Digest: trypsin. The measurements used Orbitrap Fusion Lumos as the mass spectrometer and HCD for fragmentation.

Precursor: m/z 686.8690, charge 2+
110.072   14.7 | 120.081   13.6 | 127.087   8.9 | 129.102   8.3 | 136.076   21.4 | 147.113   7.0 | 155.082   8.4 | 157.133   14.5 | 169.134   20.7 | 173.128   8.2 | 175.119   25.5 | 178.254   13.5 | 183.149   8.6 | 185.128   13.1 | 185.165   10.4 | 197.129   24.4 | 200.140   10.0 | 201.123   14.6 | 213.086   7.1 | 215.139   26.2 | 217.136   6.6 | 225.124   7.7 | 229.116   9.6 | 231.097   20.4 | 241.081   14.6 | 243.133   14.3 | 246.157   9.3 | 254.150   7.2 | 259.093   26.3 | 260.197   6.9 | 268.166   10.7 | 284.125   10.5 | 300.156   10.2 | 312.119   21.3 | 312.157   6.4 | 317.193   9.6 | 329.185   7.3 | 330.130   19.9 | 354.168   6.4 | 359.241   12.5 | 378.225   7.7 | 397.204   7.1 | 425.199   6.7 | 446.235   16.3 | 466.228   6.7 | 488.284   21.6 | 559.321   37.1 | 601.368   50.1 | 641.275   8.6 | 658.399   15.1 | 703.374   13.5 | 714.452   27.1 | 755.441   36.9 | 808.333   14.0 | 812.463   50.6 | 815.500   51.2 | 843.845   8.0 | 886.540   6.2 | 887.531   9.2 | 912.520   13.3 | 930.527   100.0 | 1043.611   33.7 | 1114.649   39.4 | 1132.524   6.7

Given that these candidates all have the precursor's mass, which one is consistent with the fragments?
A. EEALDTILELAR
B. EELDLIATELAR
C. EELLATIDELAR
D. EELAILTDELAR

Candidate A, EEALDTILELAR. b and y ions matched in the spectrum: 12 for A, 7 for B, 6 for C and 7 for D.

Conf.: high
Peaks accounted for: [(175.119, "y1"), (246.157, "y2"), (359.241, "y3"), (488.284, "y4"), (601.368, "y5"), (714.452, "y6"), (815.500, "y7"), (930.527, "y8"), (1043.611, "y9"), (1114.649, "y10"), (259.093, "b2"), (330.130, "b3"), (912.520, "y8-H2O"), (241.081, "b2-H2O"), (312.119, "b3-H2O"), (425.199, "b4-H2O"), (641.275, "b6-H2O"), (231.097, "a2"), (157.133, "internal AL-CO"), (185.128, "internal AL"), (197.129, "internal TI-H2O"), (201.123, "internal LD-CO"), (215.139, "internal TI"), (225.124, "internal LE-H2O"), (229.116, "internal LD"), (243.133, "internal LE"), (300.156, "internal ALD")]